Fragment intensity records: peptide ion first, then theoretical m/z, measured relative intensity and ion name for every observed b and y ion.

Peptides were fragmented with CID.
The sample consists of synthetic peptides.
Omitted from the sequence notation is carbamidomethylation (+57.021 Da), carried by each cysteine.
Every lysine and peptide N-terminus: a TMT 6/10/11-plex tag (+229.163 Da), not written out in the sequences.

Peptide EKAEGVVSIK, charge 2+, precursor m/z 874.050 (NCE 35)
359.213 111 [b(1)]
376.276 574 [y(1)]
480.800 93 [y(7)^2]
489.360 37 [y(2)]
536.824 37 [b(6)^2]
576.392 481 [y(3)]
586.358 74 [b(7)^2]
629.874 352 [b(8)^2]
675.460 222 [y(4)]
686.416 56 [b(9)^2]
694.948 1000 [y(9)^2]
716.471 426 [b(2)]
774.529 56 [y(5)]
787.508 130 [b(3)]
831.550 648 [y(6)]
916.550 333 [b(4)]
960.593 148 [y(7)]
973.572 37 [b(5)]
1031.630 204 [y(8)]
1072.640 481 [b(6)]
1171.709 556 [b(7)]
1258.741 278 [b(8)]
1371.825 204 [b(9)]
1388.888 74 [y(9)]

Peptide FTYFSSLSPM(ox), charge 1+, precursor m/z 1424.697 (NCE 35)
478.286 10 [b(2)]
641.350 40 [b(3)]
788.418 80 [b(4)]
875.450 80 [b(5)]
962.482 130 [b(6)]
1075.566 320 [b(7)]
1162.598 1000 [b(8)]
1259.651 20 [b(9)]

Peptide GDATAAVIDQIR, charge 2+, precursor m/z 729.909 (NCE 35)
287.192 40 [b(1)]
288.203 20 [y(2)]
402.219 490 [b(2)]
407.743 50 [y(7)^2]
416.262 670 [y(3)]
473.256 100 [b(3)]
531.289 70 [y(4)]
574.303 160 [b(4)]
644.373 100 [y(5)]
645.341 240 [b(5)]
743.441 70 [y(6)]
814.478 160 [y(7)]
815.446 560 [b(7)]
885.515 160 [y(8)]
928.530 240 [b(8)]
986.563 150 [y(9)]
1043.557 1000 [b(9)]
1057.600 500 [y(10)]
1171.616 120 [b(10)]
1172.627 100 [y(11)]
1284.700 120 [b(11)]

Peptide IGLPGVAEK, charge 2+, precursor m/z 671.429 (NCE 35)
343.254 110 [b(1)]
376.276 140 [y(1)]
400.276 240 [b(2)]
415.253 30 [y(6)^2]
505.318 50 [y(2)]
513.360 710 [b(3)]
576.355 130 [y(3)]
610.413 20 [b(4)]
732.445 40 [y(5)]
766.502 60 [b(6)]
829.498 1000 [y(6)]
837.540 40 [b(7)]
942.582 50 [y(7)]
966.582 80 [b(8)]
999.604 240 [y(8)]

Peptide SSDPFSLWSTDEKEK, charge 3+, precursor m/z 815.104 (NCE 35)
317.202 20 [b(1)]
376.276 60 [y(1)]
404.234 20 [b(2)]
431.792 50 [y(3)^2]
496.313 160 [y(4)^2]
505.318 30 [y(2)]
519.261 470 [b(3)]
553.827 10 [y(5)^2]
604.350 30 [y(6)^2]
616.314 10 [b(4)]
647.866 60 [y(7)^2]
740.906 70 [y(8)^2]
763.382 70 [b(5)]
797.448 30 [y(9)^2]
840.964 50 [y(10)^2]
850.414 30 [b(6)]
862.576 30 [y(3)]
914.498 20 [y(11)^2]
963.498 1000 [b(7)]
969.996 40 [b(13)^2]
991.619 40 [y(4)]
1020.538 30 [y(13)^2]
1034.517 80 [b(14)^2]
1064.054 20 [y(14)^2]
1106.646 30 [y(5)]
1149.578 20 [b(8)]
1207.693 30 [y(6)]
1236.610 10 [b(9)]
1294.725 50 [y(7)]
1452.684 70 [b(11)]
1480.805 20 [y(8)]

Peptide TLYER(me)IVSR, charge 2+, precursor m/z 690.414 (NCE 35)
262.151 50 [y(2)]
322.714 20 [y(5)^2]
331.218 120 [b(1)]
361.219 40 [y(3)]
387.235 10 [y(6)^2]
444.302 190 [b(2)]
453.766 110 [b(5)^2]
474.303 200 [y(4)]
510.308 70 [b(6)^2]
525.309 40 [y(8)^2]
559.842 370 [b(7)^2]
603.358 930 [b(8)^2]
607.365 220 [b(3)]
644.420 980 [y(5)]
736.408 1000 [b(4)]
773.463 30 [y(6)]
906.525 90 [b(5)]
936.526 70 [y(7)]
1019.609 60 [b(6)]
1049.610 60 [y(8)]
1118.677 120 [b(7)]
1205.709 740 [b(8)]

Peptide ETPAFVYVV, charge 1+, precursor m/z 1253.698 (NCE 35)
359.213 20 [b(1)]
460.260 110 [b(2)]
628.350 140 [b(4)]
775.419 520 [b(5)]
794.445 40 [y(7)]
874.487 710 [b(6)]
895.492 20 [y(8)]
1037.551 860 [b(7)]
1136.619 1000 [b(8)]

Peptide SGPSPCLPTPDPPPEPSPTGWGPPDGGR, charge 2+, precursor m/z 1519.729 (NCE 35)
558.308 20 [b(4)]
815.392 30 [b(6)]
928.476 100 [b(7)]
1126.576 40 [b(9)]
1223.629 10 [b(10)]
1280.602 80 [y(13)]
1338.656 1000 [b(11)]
1506.697 10 [y(15)]
1603.750 10 [y(16)]
1700.803 870 [y(17)]
1758.857 10 [b(15)]

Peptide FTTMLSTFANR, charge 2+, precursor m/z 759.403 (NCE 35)
289.162 24 [y(2)]
360.199 59 [y(3)]
377.239 424 [b(1)]
478.286 212 [b(2)]
507.267 118 [y(4)]
571.287 941 [y(10)^2]
579.334 259 [b(3)]
608.315 165 [y(5)]
695.347 412 [y(6)]
710.374 529 [b(4)]
808.431 341 [y(7)]
823.459 541 [b(5)]
910.491 259 [b(6)]
939.472 353 [y(8)]
1011.538 212 [b(7)]
1040.519 471 [y(9)]
1141.567 1000 [y(10)]
1158.607 82 [b(8)]
1229.644 224 [b(9)]
1343.687 271 [b(10)]

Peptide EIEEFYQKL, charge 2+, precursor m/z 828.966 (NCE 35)
359.213 930 [b(1)]
472.297 540 [b(2)]
489.360 530 [y(2)]
528.800 40 [y(6)^2]
593.321 20 [y(7)^2]
601.339 1000 [b(3)]
617.418 450 [y(3)]
649.863 40 [y(8)^2]
730.382 870 [b(4)]
780.482 570 [y(4)]
877.450 550 [b(5)]
927.550 540 [y(5)]
1040.514 330 [b(6)]
1056.593 450 [y(6)]
1168.572 380 [b(7)]
1185.635 410 [y(7)]
1298.719 220 [y(8)]

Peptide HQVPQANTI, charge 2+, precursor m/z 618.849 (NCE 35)
233.150 10 [y(2)]
347.193 10 [y(3)]
367.229 30 [b(1)]
410.237 50 [b(5)^2]
445.756 80 [b(6)^2]
495.288 80 [b(2)]
502.777 340 [b(7)^2]
553.301 470 [b(8)^2]
594.356 1000 [b(3)]
643.341 660 [y(6)]
691.409 10 [b(4)]
742.409 40 [y(7)]
819.467 120 [b(5)]
870.468 10 [y(8)]
890.505 160 [b(6)]
1004.547 30 [b(7)]

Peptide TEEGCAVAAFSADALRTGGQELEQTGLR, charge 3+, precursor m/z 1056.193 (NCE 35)
331.218 30 [b(1)]
345.224 20 [y(3)]
446.272 20 [y(4)]
460.260 100 [b(2)]
473.254 30 [y(8)^2]
574.331 150 [y(5)]
589.303 130 [b(3)]
644.828 10 [y(12)^2]
646.325 50 [b(4)]
703.373 50 [y(6)]
722.879 30 [y(13)^2]
779.421 60 [y(14)^2]
806.355 280 [b(5)]
814.939 1000 [y(15)^2]
816.457 280 [y(7)]
872.453 50 [y(16)^2]
877.392 280 [b(6)]
907.971 20 [y(17)^2]
939.964 180 [b(16)^2]
945.500 90 [y(8)]
951.487 90 [y(18)^2]
976.461 390 [b(7)]
990.488 70 [b(17)^2]
1018.999 60 [b(18)^2]
1025.022 220 [y(19)^2]
1047.498 10 [b(8)]
1060.540 40 [y(20)^2]
1073.559 40 [y(9)]
1096.059 110 [y(21)^2]
1111.539 100 [b(20)^2]
1118.535 210 [b(9)]
1130.580 80 [y(10)]
1145.593 160 [y(22)^2]
1176.060 300 [b(21)^2]
1181.111 150 [y(23)^2]
1187.601 170 [y(11)]
1232.602 130 [b(22)^2]
1261.127 40 [y(24)^2]
1265.603 120 [b(10)]
1288.649 260 [y(12)]
1289.638 580 [y(25)^2]
1297.124 330 [b(23)^2]
1352.635 60 [b(11)]
1354.159 130 [y(26)^2]
1361.153 40 [b(24)^2]
1411.677 30 [b(25)^2]
1418.680 210 [y(27)^2]
1423.672 40 [b(12)]
1440.188 50 [b(26)^2]
1444.750 10 [y(13)]
1496.730 270 [b(27)^2]
1538.699 370 [b(13)]
1609.737 20 [b(14)]
1628.871 60 [y(15)]
1722.821 20 [b(15)]

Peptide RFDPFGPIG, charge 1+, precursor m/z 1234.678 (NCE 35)
386.271 40 [b(1)]
533.340 40 [b(2)]
587.319 10 [y(6)]
648.367 1000 [b(3)]
892.488 30 [b(5)]
949.509 40 [b(6)]
1159.646 40 [b(8)]